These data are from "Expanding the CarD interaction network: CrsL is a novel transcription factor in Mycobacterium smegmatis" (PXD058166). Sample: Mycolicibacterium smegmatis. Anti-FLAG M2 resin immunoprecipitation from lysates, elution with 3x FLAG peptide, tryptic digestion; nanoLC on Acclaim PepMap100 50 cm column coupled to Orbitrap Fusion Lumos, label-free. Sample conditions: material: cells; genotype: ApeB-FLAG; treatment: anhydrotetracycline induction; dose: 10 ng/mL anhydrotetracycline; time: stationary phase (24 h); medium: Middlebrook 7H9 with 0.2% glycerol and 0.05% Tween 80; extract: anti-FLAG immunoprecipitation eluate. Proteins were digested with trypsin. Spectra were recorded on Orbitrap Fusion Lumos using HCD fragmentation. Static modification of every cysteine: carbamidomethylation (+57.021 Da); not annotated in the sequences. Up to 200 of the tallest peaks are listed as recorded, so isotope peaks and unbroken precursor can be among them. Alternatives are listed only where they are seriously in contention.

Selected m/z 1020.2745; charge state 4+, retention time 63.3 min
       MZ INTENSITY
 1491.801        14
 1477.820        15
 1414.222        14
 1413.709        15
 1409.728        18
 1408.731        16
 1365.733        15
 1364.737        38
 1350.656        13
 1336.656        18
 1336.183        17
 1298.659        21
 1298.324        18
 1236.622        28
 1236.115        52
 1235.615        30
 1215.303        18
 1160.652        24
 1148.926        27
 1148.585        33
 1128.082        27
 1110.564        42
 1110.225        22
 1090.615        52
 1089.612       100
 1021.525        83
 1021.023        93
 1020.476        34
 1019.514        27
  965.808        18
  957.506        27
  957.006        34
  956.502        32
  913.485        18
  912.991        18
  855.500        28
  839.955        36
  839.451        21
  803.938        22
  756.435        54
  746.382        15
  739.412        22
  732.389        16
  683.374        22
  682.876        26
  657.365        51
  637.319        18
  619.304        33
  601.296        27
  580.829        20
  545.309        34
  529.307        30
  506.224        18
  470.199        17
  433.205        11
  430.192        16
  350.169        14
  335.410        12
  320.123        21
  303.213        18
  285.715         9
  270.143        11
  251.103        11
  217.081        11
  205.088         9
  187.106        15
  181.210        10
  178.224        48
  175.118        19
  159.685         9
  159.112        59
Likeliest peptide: SVYSSLISASEKGVTVTDNVESFAELGFAPHVVGAPEKR
Estimated probability: 99%
Mods: none; Elemental formula: C181H285N47O60; Explained intensity: 66%; Bonds covered: 21 of 38; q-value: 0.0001; Neutral mass: 4077.069 Da
Identified fragments:
159.112,a2
175.118,y1
187.106,b2
217.081,int SE
251.103,int YS
303.213,y2
350.169,b3
430.192,int VTDN
506.224,b5-H2O
529.307,y4
545.309,y10 2+
580.829,y11 2+
619.304,b6-H2O
637.319,b6
657.365,y6
682.876,y13 2+
683.374,y13 2+ iso1
732.389,b7-H2O
739.412,y14 2+
746.382,b15-H2O 2+
756.435,y7
803.938,y15 2+
839.451,y16 2+
839.955,y16 2+ iso1
855.500,y8
912.991,y17 2+
913.485,y17 2+ iso1
956.502,y18 2+
957.006,y18 2+ iso1
957.506,y18 2+ iso2
1089.612,y10
1090.615,y10 iso1
1110.225,y32 3+
1110.564,y32 3+ iso1
1160.652,y11
1235.615,y23 2+
1236.115,y23 2+ iso1
1236.622,y23 2+ iso2
1364.737,y13
1365.733,y13 iso1
1408.731,b14
1409.728,b14 iso1
1413.709,y27 2+
1414.222,y27 2+ iso1
1477.820,y14